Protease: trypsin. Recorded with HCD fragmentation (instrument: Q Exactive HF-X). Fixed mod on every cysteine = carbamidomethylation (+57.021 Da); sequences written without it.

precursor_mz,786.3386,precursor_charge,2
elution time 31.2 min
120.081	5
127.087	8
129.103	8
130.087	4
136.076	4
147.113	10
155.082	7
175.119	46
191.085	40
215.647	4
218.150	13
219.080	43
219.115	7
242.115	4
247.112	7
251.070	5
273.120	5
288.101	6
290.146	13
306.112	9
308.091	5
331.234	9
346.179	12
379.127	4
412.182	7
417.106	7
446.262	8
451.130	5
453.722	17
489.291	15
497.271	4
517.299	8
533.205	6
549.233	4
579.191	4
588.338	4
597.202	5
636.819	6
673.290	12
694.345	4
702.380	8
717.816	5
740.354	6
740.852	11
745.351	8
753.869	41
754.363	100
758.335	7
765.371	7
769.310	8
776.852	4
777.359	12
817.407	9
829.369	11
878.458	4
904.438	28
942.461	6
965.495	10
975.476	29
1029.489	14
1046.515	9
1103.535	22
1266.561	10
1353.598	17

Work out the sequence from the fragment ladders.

Precursor (2+) at m/z 786.3386: neutral mass 1570.663 Da.

Beginning at water plus a proton (19.018), read the y ions from the C-terminus:
y1 147.113: +128.095 = K
y2 218.150: +71.037 = A
y3 331.234: +113.084 = L/I
y4 446.262: +115.028 = D
y5 517.299: +71.037 = A
y6 588.338: +71.039 = A
y7 702.380: +114.042 = N
y8 817.407: +115.027 = D
y9 904.438: +87.031 = S
y10 975.476: +71.038 = A
y11 1046.515: +71.039 = A
y12 1103.535: +57.020 = G
y13 1266.561: +163.026 = M(+31.99)
y14 1353.598: +87.037 = S
Taking the last y ion from MH+ leaves 218.07 = a gap that may be A + M(+15.99), or M + S (this step gives no order)

b ladder as read from the N-terminus, with a proton (1.007) as the base:
b2 219.080: +218.073 = a gap that may be A + M(+15.99), or M + S (this step gives no order)
b3 306.112: +87.032 = S
b? 597.202: +291.090 = a gap that may be C(+57.02) + M (this step gives no order)

These steps get as far as <gap 218.073>SM[+31.9898]GAASDNAADLAK, leaving the gaps open. Each L may be isoleucine.

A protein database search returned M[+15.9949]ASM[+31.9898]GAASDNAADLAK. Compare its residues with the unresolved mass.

M[+15.9949]A accounts for the 218.073 gap (calc. 218.073).
Total: 1570.660 Da calculated, 1570.663 Da from the precursor.

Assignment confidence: 90%
Fragment ions: 147.113: y(1)+, 218.150: y(2)+, 331.234: y(3)+, 446.262: y(4)+, 517.299: y(5)+, 588.338: y(6)+, 702.380: y(7)+, 817.407: y(8)+, 904.438: y(9)+, 975.476: y(10)+, 1046.515: y(11)+, 1103.535: y(12)+, 1266.561: y(13)+, 1353.598: y(14)+, 219.080: b(2)+, 306.112: b(3)+, 597.202: b(6)+, 129.103: y(1)-H2O+, 130.087: y(1)-NH3+, 1029.489: y(11)-NH3+, 155.082: b(2)-CH4SO+, 242.115: b(3)-CH4SO+, 288.101: b(3)-H2O+, 451.130: b(4)-H2O+, 533.205: b(6)-CH4SO+, 579.191: b(6)-H2O+, 191.085: a(2)+, 251.070: internal-SM[+31.9898], 308.091: internal-SM[+31.9898]G, 379.127: internal-ASM[+31.9898]G